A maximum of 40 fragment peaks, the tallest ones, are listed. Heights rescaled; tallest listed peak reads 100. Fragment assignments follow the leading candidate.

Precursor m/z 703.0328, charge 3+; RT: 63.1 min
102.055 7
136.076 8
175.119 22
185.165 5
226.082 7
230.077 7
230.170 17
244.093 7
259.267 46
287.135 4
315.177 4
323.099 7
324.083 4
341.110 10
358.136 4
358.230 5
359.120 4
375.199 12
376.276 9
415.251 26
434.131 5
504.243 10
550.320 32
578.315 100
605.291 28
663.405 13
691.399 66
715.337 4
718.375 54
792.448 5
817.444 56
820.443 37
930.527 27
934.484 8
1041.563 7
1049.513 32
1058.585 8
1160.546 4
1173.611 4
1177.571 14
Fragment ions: 102.06 [Imm-E], 136.08 [Imm-Y], 175.12 [y1], 226.08 [internal EN-H2O], 230.08 [internal ND], 230.17 [cleaved tag], 244.09 [internal EN], 287.14 [y2-NH3], 341.11 [internal END-H2O], 358.14 [internal NDQ], 358.23 [b2], 359.12 [internal END], 375.20 [y3], 415.25 [b3], 504.24 [y4], 550.32 [a4], 578.32 [b4], 605.29 [y5], 663.41 [a5], 691.40 [b5], 718.38 [y6], 792.45 [a6], 817.44 [y7], 820.44 [b6], 930.53 [y8], 934.48 [b7], 1041.56 [y9-NH3], 1049.51 [b8], 1058.59 [y9], 1160.55 [b9-NH3], 1173.61 [y10], 1177.57 [b9]
Top candidate: (+229.16)-GAGYIENDQLVLTEAER, probability 99%
PTMs: a TMT 6/10/11-plex tag on the N-terminus
Molecular formula: C88[13C]4H148N23[15N]O32
Monoisotopic mass: 2106.0796 Da
Species: Bacillus subtilis
Order taken from the database: G1-A2, A15-E16

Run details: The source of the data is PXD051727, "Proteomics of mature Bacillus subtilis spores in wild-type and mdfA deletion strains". Source organism: Bacillus subtilis PY79. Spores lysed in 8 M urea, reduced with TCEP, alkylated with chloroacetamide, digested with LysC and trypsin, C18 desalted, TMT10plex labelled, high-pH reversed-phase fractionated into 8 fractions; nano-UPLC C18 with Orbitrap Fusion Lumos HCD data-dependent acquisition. Recorded for this sample: strain: PY79; material: mature spores; extract: high pH reversed-phase peptide fraction; fraction: 1. Proteolysis was carried out with trypsin.